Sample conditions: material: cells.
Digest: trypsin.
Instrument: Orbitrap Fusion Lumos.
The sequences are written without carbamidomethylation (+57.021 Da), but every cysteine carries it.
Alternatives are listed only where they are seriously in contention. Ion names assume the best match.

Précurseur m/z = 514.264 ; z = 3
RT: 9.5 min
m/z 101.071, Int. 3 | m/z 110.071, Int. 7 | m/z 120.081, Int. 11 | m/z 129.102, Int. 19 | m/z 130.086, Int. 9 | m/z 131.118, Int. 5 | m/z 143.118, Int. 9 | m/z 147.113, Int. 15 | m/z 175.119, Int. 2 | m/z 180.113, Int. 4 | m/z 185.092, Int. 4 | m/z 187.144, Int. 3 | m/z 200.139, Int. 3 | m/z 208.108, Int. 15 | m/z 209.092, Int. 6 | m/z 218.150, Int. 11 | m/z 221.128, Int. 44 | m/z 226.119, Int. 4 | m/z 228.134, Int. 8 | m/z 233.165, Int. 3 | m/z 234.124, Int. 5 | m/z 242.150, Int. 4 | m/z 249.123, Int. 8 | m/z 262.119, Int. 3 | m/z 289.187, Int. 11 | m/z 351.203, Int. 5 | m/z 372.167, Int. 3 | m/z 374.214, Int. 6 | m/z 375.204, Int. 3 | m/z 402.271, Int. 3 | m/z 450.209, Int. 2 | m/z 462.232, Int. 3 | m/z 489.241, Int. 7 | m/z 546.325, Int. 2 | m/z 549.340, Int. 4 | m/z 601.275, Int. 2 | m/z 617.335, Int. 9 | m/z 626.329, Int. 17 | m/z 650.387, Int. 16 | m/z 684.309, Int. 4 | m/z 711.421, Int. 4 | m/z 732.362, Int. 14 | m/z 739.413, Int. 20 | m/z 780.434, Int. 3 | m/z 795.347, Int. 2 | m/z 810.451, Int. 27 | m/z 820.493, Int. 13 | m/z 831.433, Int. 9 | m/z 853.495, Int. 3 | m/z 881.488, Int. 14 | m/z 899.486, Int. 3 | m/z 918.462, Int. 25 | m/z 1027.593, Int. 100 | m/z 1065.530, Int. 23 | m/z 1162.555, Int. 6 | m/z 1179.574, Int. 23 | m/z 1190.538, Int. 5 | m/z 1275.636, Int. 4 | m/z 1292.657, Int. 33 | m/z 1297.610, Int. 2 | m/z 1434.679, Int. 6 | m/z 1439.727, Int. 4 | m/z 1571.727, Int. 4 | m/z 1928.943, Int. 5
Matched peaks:
221.128 a2
1292.657 y11
918.462 y8
1179.574 y10
1065.530 y9
732.362 y6
120.081 Imm-F
831.433 y7
617.335 y5
249.123 b2
489.241 y4
374.214 y3
1162.555 y10-17
1275.636 y11-17
1439.727 y12
101.071 Imm-Q
375.204 FLN internal
462.232 LNFS internal
175.119 y1
Potential peptides:
- TFLNFSVDKDAQR: almost certain, 99%
Mods: none | Molecular formula: C68H105N19O22 | Calculated monoisotopic mass: 1539.7682 Da | Intensity explained: 36% | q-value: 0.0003 | Residues the ladder does not order: A11-Q12